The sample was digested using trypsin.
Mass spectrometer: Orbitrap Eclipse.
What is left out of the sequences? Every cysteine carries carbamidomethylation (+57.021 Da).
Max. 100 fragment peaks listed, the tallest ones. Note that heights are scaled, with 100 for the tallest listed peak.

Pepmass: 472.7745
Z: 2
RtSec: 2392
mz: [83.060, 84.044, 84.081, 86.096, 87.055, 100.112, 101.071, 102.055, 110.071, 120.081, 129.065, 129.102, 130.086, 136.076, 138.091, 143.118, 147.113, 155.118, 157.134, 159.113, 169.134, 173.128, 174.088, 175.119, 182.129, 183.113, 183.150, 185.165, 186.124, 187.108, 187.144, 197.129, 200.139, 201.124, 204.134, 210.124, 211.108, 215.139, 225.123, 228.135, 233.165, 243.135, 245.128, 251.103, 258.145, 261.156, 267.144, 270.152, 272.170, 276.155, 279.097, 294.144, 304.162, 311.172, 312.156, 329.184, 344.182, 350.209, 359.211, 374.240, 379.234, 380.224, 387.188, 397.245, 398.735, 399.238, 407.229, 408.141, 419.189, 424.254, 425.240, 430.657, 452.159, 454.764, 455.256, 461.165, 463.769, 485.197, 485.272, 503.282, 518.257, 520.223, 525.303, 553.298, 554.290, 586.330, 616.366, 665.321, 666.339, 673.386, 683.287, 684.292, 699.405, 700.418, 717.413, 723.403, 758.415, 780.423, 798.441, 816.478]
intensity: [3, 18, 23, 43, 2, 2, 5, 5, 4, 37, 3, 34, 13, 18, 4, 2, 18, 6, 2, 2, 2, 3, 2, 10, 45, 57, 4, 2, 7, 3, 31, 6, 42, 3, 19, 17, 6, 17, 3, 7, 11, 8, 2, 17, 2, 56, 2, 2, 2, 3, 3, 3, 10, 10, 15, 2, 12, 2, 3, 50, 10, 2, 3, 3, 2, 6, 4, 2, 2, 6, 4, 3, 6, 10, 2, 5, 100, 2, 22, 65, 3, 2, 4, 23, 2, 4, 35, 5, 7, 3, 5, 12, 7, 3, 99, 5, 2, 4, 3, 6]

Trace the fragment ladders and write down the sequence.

The 2+ precursor at m/z 472.7745 corresponds to a neutral mass of 943.534 Da.

y series (read from the C-terminus; start 19.018, water plus a proton):
y1 147.113: +128.095 = K
y2 204.134: +57.021 = G
y3 261.156: +57.022 = G
y4 374.240: +113.084 = L/I
y5 503.282: +129.042 = E
y6 616.366: +113.084 = L/I
y7 717.413: +101.047 = T
y8 816.478: +99.065 = V
Delta mass, final y ion to intact peptide (MH+): 128.06 = Q

In the b series, reading runs from the N-terminus and begins at a proton (1.007):
b2 228.135: +227.128 = a gap consistent with A + R, or L/I + N, or Q + V
b3 329.184: +101.049 = T
b(n) 798.441: +469.257 = an open gap
The last b ion falls 128.09 short of MH+ minus water, which corresponds to K

Peptide: QVTLELGGK | calculated mass: 943.534 Da. The masses do not tell L from I, so that choice is not read from the ladders.

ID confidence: very strong
Marked peaks: prec-18^2+ = 463.769, y7 = 717.413, y5 = 503.282, internal VT-18 = 183.113, y3 = 261.156, y4 = 374.240, Imm-L/I = 86.096, a2 = 200.139, y6 = 616.366, y1-18 = 129.102, internal TL-28 = 187.144, b5-18 = 553.298, Imm-K-17 = 84.081, y5-18 = 485.272, y2 = 204.134, y1 = 147.113, Imm-E-18 = 84.044, b2-18 = 210.124, internal TL = 215.139, b3-17 = 312.156, y1-17 = 130.086, internal TLE = 344.182, b3-18 = 311.172, internal LE = 243.135, y2-18 = 186.124, y7-18 = 699.405, b2 = 228.135, b2-17 = 211.108, internal TL-18 = 197.129, y8 = 816.478, b4-18 = 424.254, a1 = 101.071, b7-18 = 723.403, Imm-E = 102.055, b4-17 = 425.240, b8-18 = 780.423, internal VT = 201.124, internal VT-28 = 173.128, b8 = 798.441, y7^2+ = 359.211, internal LE-18 = 225.123, y2-17 = 187.108, y7-18^2+ = 350.209, b3 = 329.184